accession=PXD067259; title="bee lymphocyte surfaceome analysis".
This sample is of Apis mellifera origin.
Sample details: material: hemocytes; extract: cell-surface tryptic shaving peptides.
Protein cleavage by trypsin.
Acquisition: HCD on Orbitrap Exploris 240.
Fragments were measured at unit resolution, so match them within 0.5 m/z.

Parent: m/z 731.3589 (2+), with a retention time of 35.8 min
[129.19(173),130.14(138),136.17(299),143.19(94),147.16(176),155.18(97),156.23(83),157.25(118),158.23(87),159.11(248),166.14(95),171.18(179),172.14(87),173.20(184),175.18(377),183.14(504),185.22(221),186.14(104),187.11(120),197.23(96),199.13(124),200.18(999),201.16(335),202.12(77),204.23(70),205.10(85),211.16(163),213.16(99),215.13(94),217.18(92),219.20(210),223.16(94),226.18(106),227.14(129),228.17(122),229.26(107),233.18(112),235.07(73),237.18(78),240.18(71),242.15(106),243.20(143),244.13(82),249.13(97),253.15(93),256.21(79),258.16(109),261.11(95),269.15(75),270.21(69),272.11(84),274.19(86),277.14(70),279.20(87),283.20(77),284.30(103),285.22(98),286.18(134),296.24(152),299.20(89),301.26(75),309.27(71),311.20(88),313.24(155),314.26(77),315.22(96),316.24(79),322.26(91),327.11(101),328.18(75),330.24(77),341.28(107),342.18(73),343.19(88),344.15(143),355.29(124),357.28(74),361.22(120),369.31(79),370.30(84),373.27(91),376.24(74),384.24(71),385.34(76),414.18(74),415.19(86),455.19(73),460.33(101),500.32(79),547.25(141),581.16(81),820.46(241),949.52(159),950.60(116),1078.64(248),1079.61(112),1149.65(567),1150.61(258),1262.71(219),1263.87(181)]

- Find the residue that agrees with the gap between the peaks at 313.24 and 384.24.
  Gap: 71.00 | Match: alanine (A) | Residue mass: 71.04

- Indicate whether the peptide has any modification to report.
  Negative.

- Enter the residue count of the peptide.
  12 residues.

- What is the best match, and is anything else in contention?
  AQIAEESWSVWR, probability 99%

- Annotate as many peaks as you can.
  175.18 y1 | 361.22 y2 | 460.33 y3 | 547.25 y4 | 820.46 y6 | 949.52 y7 | 1078.64 y8 | 1149.65 y9 | 1262.71 y10 | 200.18 b2 | 313.24 b3 | 384.24 b4 | 183.14 b2-NH3 | 296.24 b3-NH3 | 159.11 Imm-W | 950.60 y7 isotope | 1079.61 y8 isotope | 1150.61 y9 isotope | 1263.87 y10 isotope